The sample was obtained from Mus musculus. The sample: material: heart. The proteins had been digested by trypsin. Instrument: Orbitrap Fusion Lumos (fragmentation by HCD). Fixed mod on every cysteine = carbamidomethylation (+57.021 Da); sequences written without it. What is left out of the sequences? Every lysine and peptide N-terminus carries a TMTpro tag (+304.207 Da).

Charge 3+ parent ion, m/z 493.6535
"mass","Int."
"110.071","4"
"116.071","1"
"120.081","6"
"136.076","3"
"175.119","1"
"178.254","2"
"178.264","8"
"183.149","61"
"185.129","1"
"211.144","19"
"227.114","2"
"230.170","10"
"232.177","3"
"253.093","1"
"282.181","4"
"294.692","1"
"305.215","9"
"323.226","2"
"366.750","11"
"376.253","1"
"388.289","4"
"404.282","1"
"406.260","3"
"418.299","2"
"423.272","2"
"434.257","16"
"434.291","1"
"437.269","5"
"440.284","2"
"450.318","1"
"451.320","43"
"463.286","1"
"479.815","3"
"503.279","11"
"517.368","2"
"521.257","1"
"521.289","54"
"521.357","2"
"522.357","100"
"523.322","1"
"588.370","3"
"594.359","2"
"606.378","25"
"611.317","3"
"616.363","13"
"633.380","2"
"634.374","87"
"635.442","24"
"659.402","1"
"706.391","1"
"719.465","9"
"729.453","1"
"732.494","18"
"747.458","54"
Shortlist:
1. ESLLPIAK, 99%
Molecular formula: C56[13C]14H121N11[15N]4O18
Monoisotopic mass: 1477.9365 Da
Error: +1.5 ppm
Cleavages seen: 7 of 7
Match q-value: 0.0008
Organism: Mus musculus
Precursor neutral mass: 1477.939 Da
Fragment ions: y(1) +K 451.320, y(2) +A 522.357, y(3) +I 635.442, y(4) +P 732.494, y(4)²⁺ 366.750, b(1) +E 434.257, b(2) +S 521.289, b(3) +L 634.374, b(4) +L 747.458, y(1)-NH3 434.291, b(2)-H2O 503.279, b(3)-H2O 616.363, b(4)-H2O 729.453, a(1) 406.260, a(3) 606.378, a(4) 719.465, internal-LP-CO 183.149, internal-IA 185.129, internal-LP 211.144, internal-PIA 282.181, tag ion 305.215